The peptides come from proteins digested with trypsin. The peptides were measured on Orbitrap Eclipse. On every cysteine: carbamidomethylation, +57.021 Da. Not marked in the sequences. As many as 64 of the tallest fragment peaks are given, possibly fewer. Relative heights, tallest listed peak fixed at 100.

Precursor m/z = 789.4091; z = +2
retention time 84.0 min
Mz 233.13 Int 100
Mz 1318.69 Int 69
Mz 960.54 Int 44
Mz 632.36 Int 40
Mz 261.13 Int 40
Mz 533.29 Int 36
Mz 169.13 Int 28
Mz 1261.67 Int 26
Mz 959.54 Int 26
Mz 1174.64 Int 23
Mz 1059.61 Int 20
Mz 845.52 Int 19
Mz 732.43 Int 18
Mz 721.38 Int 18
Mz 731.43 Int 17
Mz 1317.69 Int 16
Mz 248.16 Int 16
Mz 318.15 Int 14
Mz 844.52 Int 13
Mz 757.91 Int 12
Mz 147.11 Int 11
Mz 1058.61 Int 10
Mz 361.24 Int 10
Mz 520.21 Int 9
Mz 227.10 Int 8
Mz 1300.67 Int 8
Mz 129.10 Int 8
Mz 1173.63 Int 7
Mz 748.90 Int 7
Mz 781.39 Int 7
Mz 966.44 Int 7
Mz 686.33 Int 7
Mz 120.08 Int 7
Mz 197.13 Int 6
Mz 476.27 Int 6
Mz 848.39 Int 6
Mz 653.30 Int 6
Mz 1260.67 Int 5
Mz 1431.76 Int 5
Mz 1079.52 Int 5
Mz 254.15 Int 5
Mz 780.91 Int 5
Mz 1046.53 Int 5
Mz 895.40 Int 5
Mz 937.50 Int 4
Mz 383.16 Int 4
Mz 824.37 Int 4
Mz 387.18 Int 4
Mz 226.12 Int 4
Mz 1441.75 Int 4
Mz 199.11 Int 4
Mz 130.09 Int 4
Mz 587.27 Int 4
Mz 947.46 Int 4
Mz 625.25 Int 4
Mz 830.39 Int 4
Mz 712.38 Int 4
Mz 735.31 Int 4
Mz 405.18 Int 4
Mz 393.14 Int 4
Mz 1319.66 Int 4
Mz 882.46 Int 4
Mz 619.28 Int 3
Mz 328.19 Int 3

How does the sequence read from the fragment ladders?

Precursor record: m/z 789.4091 | charge 2+ | neutral mass 1576.804 Da.

y series from the C-terminal end, starting value H2O + H+ (19.018):
y1 147.11: +128.09 = K
y2 248.16: +101.05 = T
y3 361.24: +113.08 = L/I
y4 476.27: +115.03 = D
y5 533.29: +57.02 = G
y6 632.36: +99.07 = V
y7 731.43: +99.07 = V
y8 844.52: +113.09 = L/I
y9 959.54: +115.02 = D
y10 1058.61: +99.07 = V
y11 1173.63: +115.02 = D
y12 1260.67: +87.04 = S
y13 1317.69: +57.02 = G
Gap between the last y ion and the whole peptide (MH+): 260.12 = a gap that could be L/I + M(+15.99), or P + Y

We read the b series from the N-terminus, starting from a proton (1.007):
b2 261.13: +260.12 = a gap that could be L/I + M(+15.99), or P + Y
b3 318.15: +57.02 = G
b4 405.18: +87.03 = S
b5 520.21: +115.03 = D
b6 619.28: +99.07 = V

Combined: [260.12 Da]GSDVDLVVGDLTK. These steps give only the mass of each gap. L is written for L/I.

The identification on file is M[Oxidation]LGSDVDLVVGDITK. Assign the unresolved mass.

260.12: M[Oxidation]L, 260.119 by calculation
The peptide's calculated mass is 1576.802 Da.

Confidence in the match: 99%
Peak annotations:
| m/z | ion |
|---|---|
| 233.13 | a2 |
| 632.36 | y6 |
| 261.13 | b2 |
| 533.29 | y5 |
| 959.54 | y9 |
| 731.43 | y7 |
| 1317.69 | y13 |
| 248.16 | y2 |
| 318.15 | b3 |
| 844.52 | y8 |
| 147.11 | y1 |
| 1058.61 | y10 |
| 361.24 | y3 |
| 520.21 | b5 |
| 1300.67 | y13-NH3 |
| 129.10 | y1-H2O |
| 1173.63 | y11 |
| 197.13 | b2-CH4SO |
| 476.27 | y4 |
| 1260.67 | y12 |
| 254.15 | b3-CH4SO |
| 130.09 | y1-NH3 |
| 405.18 | b4 |
| 882.46 | b9-CH4SO |
| 619.28 | b6 |
| 328.19 | VDL internal |